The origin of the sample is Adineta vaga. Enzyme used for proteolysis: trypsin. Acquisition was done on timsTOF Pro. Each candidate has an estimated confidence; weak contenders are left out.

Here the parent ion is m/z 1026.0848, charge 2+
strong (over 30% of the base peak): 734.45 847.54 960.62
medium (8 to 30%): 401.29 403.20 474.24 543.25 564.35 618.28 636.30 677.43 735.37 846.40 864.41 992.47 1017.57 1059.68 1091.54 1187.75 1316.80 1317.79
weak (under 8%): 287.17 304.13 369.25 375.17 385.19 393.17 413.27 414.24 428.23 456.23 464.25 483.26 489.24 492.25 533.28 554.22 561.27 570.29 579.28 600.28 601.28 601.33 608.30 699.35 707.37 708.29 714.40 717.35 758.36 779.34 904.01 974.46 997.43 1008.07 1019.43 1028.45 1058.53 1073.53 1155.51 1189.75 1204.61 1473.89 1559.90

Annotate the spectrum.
{"401.29": "y3 +IIR", "564.35": "y4 +Y", "677.43": "y5 +L", "734.45": "y6 +G", "847.54": "y7 +L", "960.62": "y8 +L", "1059.68": "y9 +V", "1187.75": "y10 +Q", "1316.80": "y11 +E", "1559.90": "y14 +SGV", "492.25": "b5", "579.28": "b6 +S", "636.30": "b7 +G", "735.37": "b8 +V", "864.41": "b9 +E", "992.47": "b10 +Q", "1091.54": "b11 +V", "1204.61": "b12 +L", "403.20": "b4-18", "474.24": "b5-18", "561.27": "b6-18", "717.35": "b8-18", "846.40": "b9-18", "974.46": "b10-18", "1073.53": "b11-18", "608.30": "a7", "707.37": "a8", "1017.57": "precursor-17(2+)", "1317.79": "y11 13C"}

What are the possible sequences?
* VFSSASGVEQVLLGLYIIR (0.99)

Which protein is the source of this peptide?
U6 snRNA-associated Sm-like protein LSm8 (LSM8, A0A813RZY7, Adineta ricciae), residues 108 to 126.

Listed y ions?
y3, y4, y5, y6, y7, y8, y9, y10, y11 and y14.

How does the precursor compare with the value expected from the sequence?
The expected m/z is 1026.0804, making the error +4.3 ppm.

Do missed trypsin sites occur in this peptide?
Count: 0.